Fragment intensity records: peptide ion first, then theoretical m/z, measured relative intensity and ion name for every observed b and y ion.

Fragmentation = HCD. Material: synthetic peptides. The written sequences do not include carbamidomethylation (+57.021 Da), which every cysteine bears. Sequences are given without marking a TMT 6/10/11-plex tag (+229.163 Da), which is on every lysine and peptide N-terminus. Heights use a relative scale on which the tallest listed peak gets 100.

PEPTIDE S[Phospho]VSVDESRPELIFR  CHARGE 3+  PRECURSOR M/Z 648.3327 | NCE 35
-----
Mz 509.296 Int 100 "y8++"
Mz 573.817 Int 85 "y9++"
Mz 774.451 Int 52 "y6"
Mz 175.119 Int 48 "y1"
Mz 548.355 Int 16 "y4"
Mz 797.364 Int 14 "b5"
Mz 724.381 Int 13 "y12++"
Mz 773.915 Int 13 "y13++"
Mz 397.169 Int 12 "b1"
Mz 387.729 Int 11 "y6++"
Mz 811.405 Int 8 "b12++"
Mz 754.863 Int 7 "b11++"
Mz 926.407 Int 7 "b6"
Mz 631.330 Int 6 "y10++"
Mz 322.187 Int 5 "y2"
Mz 698.321 Int 5 "b10++"
Mz 677.398 Int 4 "y5"
Mz 680.865 Int 4 "y11++"
Mz 435.271 Int 2 "y3"
Mz 682.337 Int 2 "b4"
Mz 884.940 Int 2 "b13++"
-----

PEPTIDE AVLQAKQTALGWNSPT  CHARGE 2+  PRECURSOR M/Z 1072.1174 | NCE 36
-----
Mz 920.546 Int 100 "b13++"
Mz 770.485 Int 89 "b11++"
Mz 685.432 Int 78 "b9++"
Mz 741.974 Int 70 "b10++"
Mz 217.118 Int 50 "y2"
Mz 964.062 Int 46 "b14++"
Mz 649.913 Int 38 "b8++"
Mz 400.276 Int 37 "b2"
Mz 301.207 Int 34 "b1"
Mz 863.524 Int 31 "b12++"
Mz 641.418 Int 29 "b4"
Mz 513.360 Int 27 "b3"
Mz 1369.857 Int 20 "b9"
Mz 1069.713 Int 18 "b6"
Mz 1197.772 Int 17 "b7"
Mz 1298.820 Int 16 "b8"
Mz 712.456 Int 15 "b5"
Mz 1482.941 Int 14 "b10"
Mz 304.150 Int 13 "y3"
Mz 1539.962 Int 11 "b11"
Mz 1431.779 Int 4 "y11"
Mz 1502.816 Int 3 "y12"
Mz 1726.042 Int 3 "b12"
Mz 1840.084 Int 3 "b13"
Mz 1012.588 Int 2 "b15++"
Mz 1630.875 Int 2 "y13"
Mz 1743.959 Int 2 "y14"
Mz 120.066 Int 1 "y1"
Mz 418.193 Int 1 "y4"
Mz 774.378 Int 1 "y7"
Mz 1927.117 Int 1 "b14"
-----

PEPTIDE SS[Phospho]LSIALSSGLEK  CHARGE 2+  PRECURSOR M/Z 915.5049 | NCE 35
-----
Mz 376.276 Int 100 "y1"
Mz 849.488 Int 53 "y6"
Mz 317.202 Int 40 "b1"
Mz 1033.609 Int 38 "y8"
Mz 505.318 Int 34 "y2"
Mz 762.456 Int 28 "y5"
Mz 962.572 Int 27 "y7"
Mz 675.424 Int 26 "y4"
Mz 1233.725 Int 22 "y10"
Mz 484.201 Int 18 "b2"
Mz 1146.693 Int 13 "y9"
Mz 868.438 Int 12 "b6"
Mz 1346.809 Int 12 "y11"
Mz 618.402 Int 11 "y3"
Mz 597.285 Int 5 "b3"
Mz 684.317 Int 5 "b4"
Mz 981.522 Int 5 "b7"
Mz 797.401 Int 4 "b5"
Mz 1454.734 Int 2 "b12"
-----

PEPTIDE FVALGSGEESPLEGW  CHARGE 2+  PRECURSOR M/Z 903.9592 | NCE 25
-----
Mz 1206.620 Int 100 "b10"
Mz 601.298 Int 51 "y5"
Mz 1119.588 Int 34 "b9"
Mz 660.428 Int 19 "b4"
Mz 990.546 Int 17 "b8"
Mz 1416.757 Int 17 "b12"
Mz 262.119 Int 12 "y2"
Mz 205.097 Int 11 "y1"
Mz 688.330 Int 11 "y6"
Mz 804.482 Int 11 "b6"
Mz 547.344 Int 10 "b3"
Mz 391.161 Int 8 "y3"
Mz 1545.800 Int 8 "b13"
Mz 476.307 Int 7 "b2"
Mz 717.450 Int 6 "b5"
Mz 861.503 Int 5 "b7"
Mz 377.239 Int 2 "b1"
Mz 504.245 Int 2 "y4"
Mz 1147.490 Int 2 "y11"
Mz 1602.821 Int 2 "b14"
Mz 1003.437 Int 1 "y9"
-----

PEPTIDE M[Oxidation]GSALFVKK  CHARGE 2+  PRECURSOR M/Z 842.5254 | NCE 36
-----
Mz 733.534 Int 100 "y2"
Mz 1307.845 Int 96 "y8"
Mz 979.670 Int 91 "y4"
Mz 376.276 Int 89 "y1"
Mz 832.602 Int 73 "y3"
Mz 1092.755 Int 59 "y5"
Mz 1163.792 Int 54 "y6"
Mz 377.206 Int 37 "b1"
Mz 654.426 Int 36 "y8++"
Mz 582.399 Int 29 "y6++"
Mz 1250.824 Int 25 "y7"
Mz 705.380 Int 24 "b5"
Mz 852.449 Int 24 "b6"
Mz 592.296 Int 23 "b4"
Mz 521.259 Int 17 "b3"
Mz 951.517 Int 17 "b7"
Mz 490.339 Int 15 "y4++"
Mz 546.881 Int 15 "y5++"
Mz 625.915 Int 10 "y7++"
Mz 434.227 Int 8 "b2"
-----

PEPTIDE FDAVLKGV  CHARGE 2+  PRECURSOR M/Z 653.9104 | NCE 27
-----
Mz 566.860 Int 100 "b6++"
Mz 492.266 Int 89 "b2"
Mz 815.555 Int 76 "y6"
Mz 595.371 Int 38 "b7++"
Mz 662.371 Int 31 "b4"
Mz 377.239 Int 30 "b1"
Mz 645.450 Int 28 "y4"
Mz 532.366 Int 23 "y3"
Mz 930.582 Int 23 "y7"
Mz 775.455 Int 19 "b5"
Mz 744.518 Int 18 "y5"
Mz 563.303 Int 15 "b3"
-----

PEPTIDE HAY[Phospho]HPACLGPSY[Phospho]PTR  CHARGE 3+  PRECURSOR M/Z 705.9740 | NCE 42
-----
Mz 409.681 Int 100 "b4++"
Mz 681.296 Int 80 "b3"
Mz 438.266 Int 58 "b2"
Mz 818.355 Int 58 "b4"
Mz 857.355 Int 58 "y7"
Mz 367.229 Int 51 "b1"
Mz 175.119 Int 38 "y1"
Mz 800.334 Int 34 "y6"
Mz 493.726 Int 30 "b6++"
Mz 373.219 Int 23 "y3"
Mz 970.439 Int 18 "y8"
Mz 458.207 Int 14 "b5++"
Mz 400.671 Int 12 "y6++"
Mz 703.281 Int 12 "y5"
Mz 616.249 Int 11 "y4"
Mz 341.152 Int 10 "b3++"
Mz 573.741 Int 10 "b7++"
Mz 1201.507 Int 9 "y10"
Mz 1130.470 Int 7 "y9"
Mz 1298.560 Int 6 "y11"
Mz 915.408 Int 3 "b5"
Mz 276.167 Int 2 "y2"
-----

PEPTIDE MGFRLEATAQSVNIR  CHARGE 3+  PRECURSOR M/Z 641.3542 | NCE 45
-----
Mz 175.119 Int 100 "y1"
Mz 418.232 Int 24 "b2"
Mz 361.211 Int 23 "b1"
Mz 667.858 Int 21 "b10++"
Mz 565.301 Int 17 "b3"
Mz 568.310 Int 17 "b8++"
Mz 588.346 Int 17 "y5"
Mz 603.829 Int 16 "b9++"
Mz 288.203 Int 15 "y2"
Mz 787.442 Int 11 "y7"
Mz 482.268 Int 10 "b6++"
Mz 888.490 Int 10 "y8"
Mz 402.246 Int 9 "y3"
Mz 711.374 Int 9 "b11++"
Mz 716.405 Int 9 "y6"
Mz 959.527 Int 9 "y9"
Mz 501.314 Int 7 "y4"
Mz 517.786 Int 5 "b7++"
Mz 1088.569 Int 5 "y10"
Mz 1201.654 Int 5 "y11"
Mz 679.381 Int 4 "y12++"
Mz 781.426 Int 3 "y14++"
Mz 1206.650 Int 3 "b9"
Mz 1034.565 Int 2 "b7"
Mz 817.930 Int 1 "b13++"
Mz 963.528 Int 1 "b6"
-----